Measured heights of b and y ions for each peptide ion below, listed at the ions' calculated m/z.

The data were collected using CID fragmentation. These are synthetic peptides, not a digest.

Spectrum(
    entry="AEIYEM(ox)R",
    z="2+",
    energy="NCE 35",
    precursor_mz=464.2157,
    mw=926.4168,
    peak_mz=[175.119, 201.087, 314.171, 322.154, 364.176, 428.697, 451.197, 477.234, 606.277, 614.260, 727.344, 753.312],
    intensity=[2, 55, 29, 9, 48, 4, 19, 6, 5, 77, 100, 3],
    ion=["y1+", "b2+", "b3+", "y2+", "y5++", "y6++", "y3+", "b4+", "b5+", "y4+", "y5+", "b6+"]
)

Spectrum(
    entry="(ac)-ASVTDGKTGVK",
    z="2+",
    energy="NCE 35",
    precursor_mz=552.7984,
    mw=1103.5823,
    peak_mz=[201.087, 295.187, 300.155, 303.203, 401.203, 401.701, 403.224, 404.250, 452.759, 479.746, 496.275, 516.230, 532.345, 573.251, 589.367, 701.346, 704.394, 802.394, 805.441, 859.416, 904.510, 958.484, 991.542],
    intensity=[9, 2, 9, 4, 10, 2, 19, 17, 19, 1, 62, 1, 4, 2, 29, 2, 39, 2, 100, 3, 6, 3, 3],
    ion=["b2+", "y6++", "b3+", "y3+", "b4+", "b8++", "y8++", "y4+", "y9++", "b10++", "y10++", "b5+", "y5+", "b6+", "y6+", "b7+", "y7+", "b8+", "y8+", "b9+", "y9+", "b10+", "y10+"]
)

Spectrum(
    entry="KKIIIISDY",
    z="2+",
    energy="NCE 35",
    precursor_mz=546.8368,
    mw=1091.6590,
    peak_mz=[182.081, 242.186, 257.197, 297.108, 355.270, 370.281, 384.140, 398.786, 456.300, 483.365, 497.224, 596.449, 610.308, 709.533, 723.392, 796.565, 836.476, 911.592, 964.571],
    intensity=[23, 2, 3, 18, 4, 8, 21, 2, 100, 24, 22, 39, 12, 63, 4, 21, 2, 20, 5],
    ion=["y1+", "b4++", "b2+", "y2+", "b6++", "b3+", "y3+", "b7++", "b8++", "b4+", "y4+", "b5+", "y5+", "b6+", "y6+", "b7+", "y7+", "b8+", "y8+"]
)

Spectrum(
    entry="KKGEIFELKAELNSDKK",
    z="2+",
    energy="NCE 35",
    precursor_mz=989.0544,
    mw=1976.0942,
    peak_mz=[390.235, 443.261, 477.267, 556.345, 573.330, 591.310, 637.851, 693.903, 703.414, 704.394, 750.925, 767.927, 794.441, 832.456, 833.436, 851.954, 860.959, 904.473, 916.002, 925.007, 945.540, 1032.568, 1073.635, 1144.672, 1145.652, 1273.715, 1274.695, 1386.799, 1421.763, 1500.842, 1534.848, 1587.874, 1663.890, 1702.901, 1720.912],
    intensity=[2, 4, 3, 10, 2, 5, 1, 1, 9, 15, 4, 2, 2, 20, 18, 56, 37, 33, 100, 95, 33, 21, 24, 9, 26, 20, 17, 10, 20, 8, 10, 2, 3, 32, 10],
    ion=["y3+", "b4+", "y4+", "b5+", "y10++", "y5+", "y11++", "b12++", "b6+", "y6+", "b13++", "y13++", "b14++", "b7+", "y7+", "b15++", "y15++", "y8+", "b16++", "y16++", "b8+", "y9+", "b9+", "b10+", "y10+", "b11+", "y11+", "b12+", "y12+", "b13+", "y13+", "b14+", "y14+", "b15+", "y15+"]
)

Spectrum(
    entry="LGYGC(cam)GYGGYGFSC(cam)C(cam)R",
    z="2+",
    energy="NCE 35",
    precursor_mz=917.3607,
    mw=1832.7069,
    peak_mz=[335.150, 391.198, 495.180, 503.697, 532.208, 551.228, 582.212, 608.250, 613.740, 642.250, 722.266, 729.281, 750.776, 771.313, 786.302, 828.334, 832.308, 860.819, 885.356, 949.365, 1006.387, 1048.419, 1063.408, 1105.441, 1226.472, 1252.509, 1283.493, 1339.541, 1443.524, 1499.572, 1500.545, 1659.603],
    intensity=[3, 3, 16, 7, 3, 7, 62, 9, 7, 15, 6, 35, 30, 23, 100, 24, 63, 31, 92, 23, 29, 19, 90, 5, 19, 18, 47, 9, 17, 6, 17, 4],
    ion=["y2+", "b4+", "y3+", "y8++", "y9++", "b5+", "y4+", "b6+", "y10++", "y11++", "y12++", "y5+", "y13++", "b7+", "y6+", "b8+", "y14++", "y15++", "b9+", "y7+", "y8+", "b10+", "y9+", "b11+", "y10+", "b12+", "y11+", "b13+", "y12+", "b14+", "y13+", "b15+"]
)

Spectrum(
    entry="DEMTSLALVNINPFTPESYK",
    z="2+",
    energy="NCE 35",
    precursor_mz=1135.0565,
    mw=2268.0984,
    peak_mz=[397.208, 477.165, 526.251, 564.197, 598.303, 623.304, 677.281, 724.351, 748.318, 861.402, 871.420, 896.978, 947.501, 960.471, 968.472, 1013.022, 1074.514, 1077.543, 1082.515, 1187.598, 1195.599, 1301.641, 1309.642, 1408.711, 1521.795, 1545.762, 1592.832, 1646.809, 1705.916],
    intensity=[7, 4, 3, 1, 3, 97, 4, 20, 10, 17, 6, 3, 3, 38, 77, 4, 10, 3, 100, 57, 19, 20, 85, 28, 19, 6, 9, 22, 1],
    ion=["y3+", "b4+", "y4+", "b5+", "y10++", "y5+", "b6+", "y6+", "b7+", "b8+", "y7+", "y16++", "y17++", "b9+", "y8+", "y18++", "b10+", "y19++", "y9+", "b11+", "y10+", "b12+", "y11+", "y12+", "y13+", "b14+", "y14+", "b15+", "y15+"]
)

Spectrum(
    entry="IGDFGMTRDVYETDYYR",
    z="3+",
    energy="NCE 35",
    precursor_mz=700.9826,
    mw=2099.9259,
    peak_mz=[251.126, 286.140, 308.640, 338.182, 359.164, 423.685, 433.208, 439.713, 490.230, 497.227, 501.246, 505.217, 546.761, 554.751, 612.264, 616.273, 621.270, 628.292, 690.315, 692.814, 717.320, 722.318, 740.839, 743.338, 800.851, 806.359, 834.870, 846.363, 878.419, 882.383, 908.404, 963.914, 965.917, 993.446, 994.428, 1009.426, 1092.514, 1108.495, 1223.521, 1255.578],
    intensity=[2, 14, 2, 4, 5, 2, 6, 6, 10, 15, 20, 13, 23, 13, 11, 36, 12, 26, 25, 77, 51, 7, 31, 17, 23, 35, 100, 42, 7, 6, 57, 5, 67, 12, 74, 44, 19, 8, 5, 7],
    ion=["y3++", "b3+", "y4++", "y2+", "y5++", "y6++", "b4+", "b8++", "b5+", "b9++", "y3+", "y7++", "b10++", "y8++", "y9++", "y4+", "b6+", "b11++", "y10++", "b12++", "y5+", "b7+", "y11++", "b13++", "b14++", "y12++", "y13++", "y6+", "b8+", "b15++", "y14++", "b16++", "y15++", "b9+", "y16++", "y7+", "b10+", "y8+", "y9+", "b11+"]
)